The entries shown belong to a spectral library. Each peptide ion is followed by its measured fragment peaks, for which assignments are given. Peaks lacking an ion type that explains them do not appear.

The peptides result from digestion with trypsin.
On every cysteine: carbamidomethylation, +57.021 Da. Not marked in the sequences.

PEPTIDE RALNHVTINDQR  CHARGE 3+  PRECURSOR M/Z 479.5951
x=101.071, i=4, ion=imm(Q)
x=110.071, i=100, ion=imm(H)
x=112.087, i=3, ion=imm(R-NH3)
x=157.108, i=4, ion=y1-H2O
x=158.093, i=4, ion=y1-NH3
x=175.119, i=16, ion=y1
x=183.113, i=19, ion=int(VT-H2O)
x=187.144, i=6, ion=int(TI-CO)
x=197.128, i=15, ion=int(TI-H2O)
x=201.123, i=4, ion=int(VT)
x=215.140, i=5, ion=int(TI)
x=286.150, i=10, ion=y2-NH3
x=288.155, i=3, ion=b5-NH3++
x=296.669, i=70, ion=b5++
x=303.177, i=87, ion=y2
x=341.227, i=3, ion=b3
x=346.204, i=12, ion=b6++
x=387.720, i=16, ion=b7-H2O++
x=396.727, i=15, ion=b7++
x=403.885, i=3, ion=y10+++
x=418.201, i=3, ion=y3
x=427.276, i=5, ion=a4
x=455.273, i=75, ion=b4
x=532.246, i=10, ion=y4
x=564.333, i=22, ion=a5
x=575.305, i=17, ion=b5-NH3
x=592.331, i=74, ion=b5
x=645.333, i=21, ion=y5
x=746.380, i=88, ion=y6
x=845.448, i=11, ion=y7
Probability: 99%

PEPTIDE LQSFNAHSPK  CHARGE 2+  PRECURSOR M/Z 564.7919
x=110.073, i=9, ion=imm(H)
x=214.157, i=9, ion=a2
x=450.250, i=9, ion=y4-H2O
x=470.219, i=10, ion=int(FNAH)
x=499.748, i=23, ion=y9-NH3++
x=539.296, i=12, ion=y5
x=653.338, i=11, ion=y6
x=783.378, i=5, ion=y7-NH3
x=798.389, i=7, ion=b7
x=800.399, i=26, ion=y7
x=869.430, i=34, ion=y8-H2O
x=887.420, i=100, ion=y8
x=1015.508, i=26, ion=y9
Probability: 99%

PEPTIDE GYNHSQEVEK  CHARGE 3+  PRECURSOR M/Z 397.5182
x=110.072, i=2, ion=imm(H)
x=129.102, i=4, ion=y1-H2O
x=130.086, i=3, ion=y1-NH3
x=136.075, i=20, ion=imm(Y)
x=147.114, i=6, ion=y1
x=193.097, i=73, ion=a2
x=221.090, i=13, ion=b2
x=252.109, i=16, ion=int(NH)
x=258.144, i=6, ion=y2-H2O
x=276.153, i=9, ion=y2
x=339.142, i=2, ion=int(NHS)
x=375.222, i=12, ion=y3
x=378.516, i=4, ion=y9+++
x=391.516, i=2, ion=p-H2O+++
x=391.842, i=7, ion=p-NH3+++
x=476.728, i=4, ion=y8-H2O++
x=504.268, i=18, ion=y4
x=615.290, i=2, ion=y5-NH3
x=669.274, i=2, ion=b6-H2O
x=670.265, i=3, ion=b6-NH3
x=687.286, i=3, ion=b6
x=701.345, i=4, ion=y6-H2O
x=719.356, i=21, ion=y6
x=838.389, i=3, ion=y7-H2O
x=856.421, i=9, ion=y7
x=953.429, i=24, ion=y8-NH3
x=970.463, i=100, ion=y8
x=1116.500, i=3, ion=y9-NH3
x=1133.528, i=8, ion=y9
x=1190.549, i=70, ion=p
Probability: 99%

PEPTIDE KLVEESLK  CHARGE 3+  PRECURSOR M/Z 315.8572
x=102.055, i=22, ion=imm(E)
x=129.101, i=27, ion=y1-H2O
x=130.085, i=6, ion=y1-NH3
x=147.111, i=17, ion=y1
x=201.123, i=5, ion=int(SL)
x=224.174, i=4, ion=b2-H2O
x=225.157, i=4, ion=b2-NH3
x=229.117, i=2, ion=int(VE)
x=241.082, i=10, ion=int(EE-H2O)
x=242.185, i=29, ion=b2
x=259.092, i=4, ion=int(EE)
x=260.197, i=22, ion=y2
x=313.260, i=5, ion=a3
x=323.244, i=13, ion=b3-H2O
x=324.230, i=8, ion=b3-NH3
x=341.253, i=69, ion=b3
x=347.228, i=100, ion=y3
x=442.301, i=3, ion=a4
x=452.287, i=12, ion=b4-H2O
x=453.271, i=3, ion=b4-NH3
x=458.263, i=26, ion=y4-H2O
x=470.297, i=64, ion=b4
x=476.271, i=78, ion=y4
x=571.342, i=3, ion=a5
x=581.329, i=4, ion=b5-H2O
x=587.301, i=40, ion=y5-H2O
x=588.290, i=3, ion=y5-NH3
x=599.342, i=8, ion=b5
x=605.318, i=10, ion=y5
x=686.371, i=4, ion=b6
Probability: 98%